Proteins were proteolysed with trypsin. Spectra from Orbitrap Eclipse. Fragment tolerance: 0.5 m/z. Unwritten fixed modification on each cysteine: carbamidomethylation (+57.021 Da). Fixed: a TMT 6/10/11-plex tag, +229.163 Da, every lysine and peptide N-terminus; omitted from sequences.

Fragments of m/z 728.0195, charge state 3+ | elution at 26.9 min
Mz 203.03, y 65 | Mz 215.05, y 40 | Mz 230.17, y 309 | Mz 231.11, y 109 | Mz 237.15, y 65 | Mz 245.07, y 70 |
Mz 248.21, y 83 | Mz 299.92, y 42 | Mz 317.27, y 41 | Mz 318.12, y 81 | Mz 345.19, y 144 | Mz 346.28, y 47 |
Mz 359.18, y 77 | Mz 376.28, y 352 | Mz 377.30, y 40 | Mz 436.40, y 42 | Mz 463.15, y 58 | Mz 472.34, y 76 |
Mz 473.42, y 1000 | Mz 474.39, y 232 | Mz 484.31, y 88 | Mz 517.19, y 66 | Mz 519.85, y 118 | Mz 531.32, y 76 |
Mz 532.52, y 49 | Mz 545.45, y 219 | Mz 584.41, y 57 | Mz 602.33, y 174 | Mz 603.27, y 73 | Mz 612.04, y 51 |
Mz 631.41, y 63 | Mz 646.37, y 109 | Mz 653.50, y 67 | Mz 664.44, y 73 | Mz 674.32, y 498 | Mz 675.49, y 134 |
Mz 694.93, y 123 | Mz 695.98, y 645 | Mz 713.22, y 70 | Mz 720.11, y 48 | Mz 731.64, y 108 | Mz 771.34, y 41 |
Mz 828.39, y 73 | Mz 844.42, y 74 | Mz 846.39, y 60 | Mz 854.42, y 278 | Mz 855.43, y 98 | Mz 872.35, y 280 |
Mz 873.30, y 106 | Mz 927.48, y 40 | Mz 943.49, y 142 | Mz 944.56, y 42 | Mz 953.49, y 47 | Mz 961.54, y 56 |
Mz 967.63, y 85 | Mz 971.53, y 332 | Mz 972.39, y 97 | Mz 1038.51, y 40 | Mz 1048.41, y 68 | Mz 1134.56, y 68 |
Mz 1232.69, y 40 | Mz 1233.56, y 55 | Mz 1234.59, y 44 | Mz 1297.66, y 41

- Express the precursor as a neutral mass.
  The expression (m/z − 1.00728) × 3 evaluates to 2181.037 Da.

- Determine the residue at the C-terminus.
  K, lysine.

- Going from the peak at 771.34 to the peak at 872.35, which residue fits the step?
  They sit 101.01 apart, and that matches threonine (T) (residue mass 101.05).

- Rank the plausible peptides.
  EGEEPTVYSDDEEPK
Match probability: 99%

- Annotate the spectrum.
  376.28 (y1), 473.42 (y2), 237.15 (y2^2), 602.33 (y3), 731.64 (y4), 961.54 (y6), 1048.41 (y7), 545.45 (b3), 674.32 (b4), 771.34 (b5), 872.35 (b6), 971.53 (b7), 1134.56 (b8), 584.41 (y3-H2O), 828.39 (y5-H2O), 943.49 (y6-H2O), 854.42 (b6-H2O), 953.49 (b7-H2O), 646.37 (a4), 377.30 (y1+i), 474.39 (y2+i), 603.27 (y3+i), 675.49 (b4+i), 873.30 (b6+i), 972.39 (b7+i)